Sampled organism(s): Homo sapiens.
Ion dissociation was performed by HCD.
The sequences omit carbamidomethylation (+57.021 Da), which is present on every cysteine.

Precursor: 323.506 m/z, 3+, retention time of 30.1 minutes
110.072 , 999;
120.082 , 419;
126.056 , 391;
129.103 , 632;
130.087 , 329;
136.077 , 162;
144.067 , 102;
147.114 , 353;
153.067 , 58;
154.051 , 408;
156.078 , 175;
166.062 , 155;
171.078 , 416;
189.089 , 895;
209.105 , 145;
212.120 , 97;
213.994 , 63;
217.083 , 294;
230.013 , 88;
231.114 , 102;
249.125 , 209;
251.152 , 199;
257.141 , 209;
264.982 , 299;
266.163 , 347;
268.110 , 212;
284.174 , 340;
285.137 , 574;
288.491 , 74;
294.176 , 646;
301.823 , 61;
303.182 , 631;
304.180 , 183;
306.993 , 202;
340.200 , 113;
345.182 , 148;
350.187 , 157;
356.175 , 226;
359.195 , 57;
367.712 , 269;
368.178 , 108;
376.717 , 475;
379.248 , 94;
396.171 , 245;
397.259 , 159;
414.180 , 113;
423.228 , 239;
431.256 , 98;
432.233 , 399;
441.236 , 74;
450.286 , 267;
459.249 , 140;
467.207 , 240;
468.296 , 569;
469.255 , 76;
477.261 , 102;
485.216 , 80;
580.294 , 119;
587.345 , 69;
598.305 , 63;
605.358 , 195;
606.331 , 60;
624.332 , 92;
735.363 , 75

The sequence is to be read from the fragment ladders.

A neutral mass of 967.496 Da follows from the precursor at m/z 323.506 with charge 3+.

The y ions, taken from the C-terminus, build up from water plus a proton (19.018):
y1 147.114: +128.096 = K
y2 284.174: +137.060 = H
y3 397.259: +113.085 = L/I
y4 468.296: +71.037 = A
y5 605.358: +137.062 = H
How far from the last y ion to MH+? 363.15 = a stretch of undetermined residues

So far the sequence reads <gap 363.15>HALHK, with masses in place of the unread parts. Each L may be isoleucine.

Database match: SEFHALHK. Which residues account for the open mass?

SEF accounts for the 363.15 gap (calc. 363.143).
Its calculated mass is 967.488 Da, and the precursor gives 967.496.

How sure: firm
Peaks accounted for: 110.072 (H immonium) | 189.089 (a(2)) | 129.103 (y(1)-H2O) | 303.182 (y(5)++) | 468.296 (y(4)) | 376.717 (y(6)++) | 120.082 (F immonium) | 432.233 (y(7)-H2O++) | 147.114 (y(1)) | 266.163 (y(2)-H2O) | 284.174 (y(2)) | 130.087 (y(1)-NH3) | 217.083 (b(2)) | 450.286 (y(4)-H2O) | 396.171 (internal EFH-H2O) | 356.175 (internal FHA) | 605.358 (y(5)) | 397.259 (y(3)) | 459.249 (internal HALH) | 414.180 (internal EFH) | 379.248 (y(3)-H2O) | 485.216 (internal EFHA) | 441.236 (y(7)++)